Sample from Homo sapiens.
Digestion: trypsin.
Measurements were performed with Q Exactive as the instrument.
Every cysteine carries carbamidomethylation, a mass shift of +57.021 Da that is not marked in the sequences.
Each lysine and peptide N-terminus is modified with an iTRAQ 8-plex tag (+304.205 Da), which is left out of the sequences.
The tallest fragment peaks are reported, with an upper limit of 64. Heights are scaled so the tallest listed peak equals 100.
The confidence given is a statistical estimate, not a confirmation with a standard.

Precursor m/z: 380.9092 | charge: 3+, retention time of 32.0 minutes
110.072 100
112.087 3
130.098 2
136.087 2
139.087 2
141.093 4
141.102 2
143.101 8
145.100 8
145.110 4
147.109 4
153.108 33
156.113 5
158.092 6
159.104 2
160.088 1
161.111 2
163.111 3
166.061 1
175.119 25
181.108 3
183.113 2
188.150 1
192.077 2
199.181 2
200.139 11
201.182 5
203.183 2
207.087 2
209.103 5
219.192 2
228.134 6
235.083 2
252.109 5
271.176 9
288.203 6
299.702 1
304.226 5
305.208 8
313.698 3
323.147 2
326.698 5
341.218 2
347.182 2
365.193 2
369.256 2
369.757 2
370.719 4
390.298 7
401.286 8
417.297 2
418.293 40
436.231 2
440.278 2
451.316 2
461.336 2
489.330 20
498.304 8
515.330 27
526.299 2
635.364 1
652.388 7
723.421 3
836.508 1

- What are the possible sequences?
  ALHNLLR - probable

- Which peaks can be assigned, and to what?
  Imm-H = 110.072; Imm-R-NH3 = 112.087; y(1)-NH3 = 158.092; y(1) = 175.119; NL-CO internal = 200.139; NL internal = 228.134; HN internal = 252.109; y(2)-NH3 = 271.176; y(2) = 288.203; b(3) 2+ = 313.698; y(5) 2+ = 326.698; NLL internal = 341.218; LHN internal = 365.193; b(4) 2+ = 370.719; y(3) = 401.286; a(2) = 461.336; b(2) = 489.330; y(4)-NH3 = 498.304; y(4) = 515.330; y(5)-NH3 = 635.364; y(5) = 652.388

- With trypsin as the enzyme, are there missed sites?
  No, none.

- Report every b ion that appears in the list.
  b2, b3 and b4.